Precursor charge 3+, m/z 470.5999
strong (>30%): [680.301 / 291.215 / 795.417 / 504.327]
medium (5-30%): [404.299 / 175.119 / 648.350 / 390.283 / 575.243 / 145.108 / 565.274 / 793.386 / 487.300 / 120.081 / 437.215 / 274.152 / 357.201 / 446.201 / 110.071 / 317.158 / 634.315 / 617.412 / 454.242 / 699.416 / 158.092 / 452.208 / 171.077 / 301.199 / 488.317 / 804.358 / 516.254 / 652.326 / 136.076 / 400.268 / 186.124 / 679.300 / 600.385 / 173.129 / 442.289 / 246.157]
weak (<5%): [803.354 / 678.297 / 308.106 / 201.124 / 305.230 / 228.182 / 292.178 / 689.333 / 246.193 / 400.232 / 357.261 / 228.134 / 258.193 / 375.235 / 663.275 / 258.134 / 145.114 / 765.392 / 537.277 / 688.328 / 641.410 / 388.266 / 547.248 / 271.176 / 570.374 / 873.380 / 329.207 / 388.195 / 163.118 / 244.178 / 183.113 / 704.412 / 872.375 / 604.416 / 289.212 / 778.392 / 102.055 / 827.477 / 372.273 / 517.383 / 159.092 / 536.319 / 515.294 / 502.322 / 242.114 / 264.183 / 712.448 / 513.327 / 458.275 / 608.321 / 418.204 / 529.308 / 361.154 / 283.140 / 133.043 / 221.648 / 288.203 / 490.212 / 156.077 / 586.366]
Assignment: [iTRAQ4plex]-EYQDLLNVK[iTRAQ4plex]
ID confidence: high, 99%
Other possibilities: -
PTMs: an iTRAQ 4-plex tag on the N-terminus and an iTRAQ 4-plex tag on K9
Calculated mass: 1408.7806 Da
Precursor error: -1.9 ppm
Explained intensity: 41%
Backbone bonds with an ion: 8 of 8
Measured neutral mass: 1408.778 Da
Annotation: [(102.055, "immonium E"), (136.076, "immonium Y"), (145.108, "tag ion"), (246.157, "a1+"), (274.152, "b1+"), (291.215, "y1+"), (372.273, "y2-H2O+"), (390.283, "y2+"), (437.215, "b2+"), (504.327, "y3+"), (537.277, "a3+"), (565.274, "b3+"), (600.385, "y4-NH3+"), (617.412, "y4+"), (663.275, "b4-NH3+"), (680.301, "b4+"), (765.392, "a5+"), (793.386, "b5+")]

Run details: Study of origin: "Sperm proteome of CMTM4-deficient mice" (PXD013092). The sample analysed here came from Mus musculus. Sample conditions: material: sperm; itraq mix: Cmtm4 knockout and wild type. The peptides result from digestion with trypsin. Which instrument? Q Exactive.